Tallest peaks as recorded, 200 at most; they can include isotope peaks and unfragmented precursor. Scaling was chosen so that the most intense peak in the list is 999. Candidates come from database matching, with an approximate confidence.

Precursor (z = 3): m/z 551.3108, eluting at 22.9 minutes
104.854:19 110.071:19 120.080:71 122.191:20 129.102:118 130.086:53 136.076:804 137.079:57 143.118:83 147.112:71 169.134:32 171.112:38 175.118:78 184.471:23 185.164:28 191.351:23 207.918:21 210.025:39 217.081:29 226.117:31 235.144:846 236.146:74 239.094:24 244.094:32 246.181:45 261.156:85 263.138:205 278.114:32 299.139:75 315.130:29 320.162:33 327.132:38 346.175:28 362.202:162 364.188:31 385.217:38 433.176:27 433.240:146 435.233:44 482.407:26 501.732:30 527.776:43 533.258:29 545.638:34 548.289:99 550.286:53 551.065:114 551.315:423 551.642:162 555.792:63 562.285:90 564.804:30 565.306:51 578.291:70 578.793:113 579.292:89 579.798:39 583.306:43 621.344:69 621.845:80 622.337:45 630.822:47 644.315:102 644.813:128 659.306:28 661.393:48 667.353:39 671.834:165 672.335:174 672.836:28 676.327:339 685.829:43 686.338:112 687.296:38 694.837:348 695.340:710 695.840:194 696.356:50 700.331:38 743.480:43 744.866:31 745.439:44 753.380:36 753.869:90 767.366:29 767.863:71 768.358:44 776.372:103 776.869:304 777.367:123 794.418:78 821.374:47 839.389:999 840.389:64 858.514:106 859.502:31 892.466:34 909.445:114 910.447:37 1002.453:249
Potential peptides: {"RVEYFVDKQLQVK": 0.99}
Modifications: none
Precursor mass error: +0.7 ppm
Explained intensity: 24%
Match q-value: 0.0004
Protein: RCC1 domain-containing protein 1 (RCCD1, A6NED2)
Residues: 345-357
Precursor neutral mass: 1650.911 Da
Residues the ladder does not order: R1-E3, K8-Q9, L10-Q11
Peak labels: 147.112 is y(1) | 246.181 is y(2) | 743.480 is y(6) | 858.514 is y(7) | 385.217 is b(3) | 548.289 is b(4) | 695.340 is b(5) | 794.418 is b(6) | 909.445 is b(7) | 583.306 is b(9)^2+ | 129.102 is y(1)-18 | 130.086 is y(1)-17 | 120.080 is b(2)-17^2+ | 667.353 is a(5) | 545.638 is parent-17^3+ | 136.076 is imm. Y | 137.079 is imm. Y M+1 | 910.447 is b(7) M+1

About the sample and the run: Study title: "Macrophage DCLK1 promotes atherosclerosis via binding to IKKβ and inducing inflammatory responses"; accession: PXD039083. Species: Homo sapiens. Protein cleavage by trypsin. Setup: Q Exactive Plus, HCD.